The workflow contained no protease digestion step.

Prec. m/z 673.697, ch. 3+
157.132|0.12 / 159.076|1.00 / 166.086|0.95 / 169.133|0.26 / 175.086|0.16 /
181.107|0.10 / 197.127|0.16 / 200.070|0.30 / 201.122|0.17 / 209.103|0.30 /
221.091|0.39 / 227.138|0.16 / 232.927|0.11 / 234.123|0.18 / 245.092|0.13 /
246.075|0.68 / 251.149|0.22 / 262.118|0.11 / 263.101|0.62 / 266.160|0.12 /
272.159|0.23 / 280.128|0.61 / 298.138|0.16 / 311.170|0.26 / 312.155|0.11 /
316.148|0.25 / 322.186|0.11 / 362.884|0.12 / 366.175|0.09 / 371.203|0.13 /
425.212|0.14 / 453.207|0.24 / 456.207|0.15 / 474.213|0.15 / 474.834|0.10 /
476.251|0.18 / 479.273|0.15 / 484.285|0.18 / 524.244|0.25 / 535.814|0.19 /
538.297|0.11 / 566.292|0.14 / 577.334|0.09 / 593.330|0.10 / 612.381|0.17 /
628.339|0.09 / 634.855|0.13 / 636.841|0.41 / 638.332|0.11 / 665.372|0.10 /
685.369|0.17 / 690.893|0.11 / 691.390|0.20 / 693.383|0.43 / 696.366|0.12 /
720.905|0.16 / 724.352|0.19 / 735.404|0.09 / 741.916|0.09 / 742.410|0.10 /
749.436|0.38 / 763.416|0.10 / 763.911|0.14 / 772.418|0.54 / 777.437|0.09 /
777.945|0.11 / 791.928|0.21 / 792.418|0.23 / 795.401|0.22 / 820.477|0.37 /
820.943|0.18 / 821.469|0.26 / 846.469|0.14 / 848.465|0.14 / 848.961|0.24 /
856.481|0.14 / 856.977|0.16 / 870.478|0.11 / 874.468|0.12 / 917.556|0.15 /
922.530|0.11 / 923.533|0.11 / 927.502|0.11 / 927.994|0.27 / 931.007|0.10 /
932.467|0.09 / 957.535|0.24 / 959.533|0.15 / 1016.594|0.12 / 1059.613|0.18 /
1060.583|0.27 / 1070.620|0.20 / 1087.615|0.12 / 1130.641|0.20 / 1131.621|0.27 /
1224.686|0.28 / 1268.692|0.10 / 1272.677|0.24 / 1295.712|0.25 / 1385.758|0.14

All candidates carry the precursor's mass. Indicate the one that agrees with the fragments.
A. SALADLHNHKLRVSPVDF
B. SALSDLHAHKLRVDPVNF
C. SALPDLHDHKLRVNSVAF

Pick B, SALSDLHAHKLRVDPVNF. Matching b and y ions: 6 for A, 20 for B and 8 for C.

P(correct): 0.99
Fragment assignments:
y1 +F: 166.086
y2 +N: 280.128
y4 +PV: 476.251
y8: 959.533
y9 +K: 1087.615
y10 +H: 1224.686
y11 +A: 1295.712
y15^2+: 874.468
y16^2+ +L: 931.007
b2 +SA: 159.076
b3 +L: 272.159
b5 +SD: 474.213
b7 +LH: 724.352
b8 +A: 795.401
b9 +H: 932.467
b12^2+ +KLR: 665.372
b14^2+ +VD: 772.418
b15^2+ +P: 820.943
b16^2+ +V: 870.478
b17^2+ +N: 927.502
y2-H2O: 262.118
y2-NH3: 263.101
y9-NH3^2+: 535.814
y17-H2O^2+: 957.535
b5-H2O: 456.207
b14-H2O^2+: 763.416
b14-NH3^2+: 763.911
a7: 696.366
int(LSD-H2O): 298.138
int(PVN): 311.170
int(VDP): 312.155
int(LSD): 316.148
int(LHA): 322.186
int(DLH): 366.175
int(RVD): 371.203
int(SDLH): 453.207
int(LRVD): 484.285